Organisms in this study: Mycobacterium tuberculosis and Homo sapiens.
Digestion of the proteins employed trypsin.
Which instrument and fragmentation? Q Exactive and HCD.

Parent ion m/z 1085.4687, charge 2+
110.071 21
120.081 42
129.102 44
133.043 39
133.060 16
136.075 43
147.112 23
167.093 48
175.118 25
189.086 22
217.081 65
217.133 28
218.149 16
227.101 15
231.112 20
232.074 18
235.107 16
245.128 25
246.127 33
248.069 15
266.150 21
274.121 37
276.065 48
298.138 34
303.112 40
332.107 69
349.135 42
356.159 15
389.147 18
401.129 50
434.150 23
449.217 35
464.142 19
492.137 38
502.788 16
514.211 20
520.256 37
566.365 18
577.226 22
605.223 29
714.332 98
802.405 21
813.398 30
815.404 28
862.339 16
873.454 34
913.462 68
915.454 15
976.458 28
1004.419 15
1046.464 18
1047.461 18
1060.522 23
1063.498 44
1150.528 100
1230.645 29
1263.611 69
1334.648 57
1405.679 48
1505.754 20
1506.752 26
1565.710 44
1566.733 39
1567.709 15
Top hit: SEDC[Carbamidomethyl]LC[Carbamidomethyl]AALSSYVH[Carbamidomethyl]AC[Carbamidomethyl]AAK (prob. 0.90)
Modified residues: carbamidomethylation on C4, carbamidomethylation on C6, carbamidomethylation on H14 and carbamidomethylation on C16
Intensity explained: 62%
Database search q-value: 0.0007
Peak annotations:
Imm-H	110.071
y1-H2O+	129.102
Imm-C(cam)	133.043
Imm-Y	136.075
y1+	147.112
a2+	189.086
b2+	217.081
y2+	218.149
int(C[Carbamidomethyl]A)	232.074
int(C[Carbamidomethyl]L-CO)	246.127
int(DC[Carbamidomethyl]-CO)	248.069
int(C[Carbamidomethyl]L)	274.121
int(DC[Carbamidomethyl])	276.065
int(C[Carbamidomethyl]AA)	303.112
b3+	332.107
int(DC[Carbamidomethyl]L)	389.147
int(C[Carbamidomethyl]LC[Carbamidomethyl])	434.150
y4+	449.217
a4+	464.142
b4+	492.137
y5+	520.256
a5+	577.226
b5+	605.223
y6+	714.332
y7+	813.398
y8+	976.458
y9-NH3+	1046.464
y9-NH3+ isotope	1047.461
y9+	1063.498
y10+	1150.528
y11+	1263.611
y12+	1334.648
y13+	1405.679
y14+	1565.710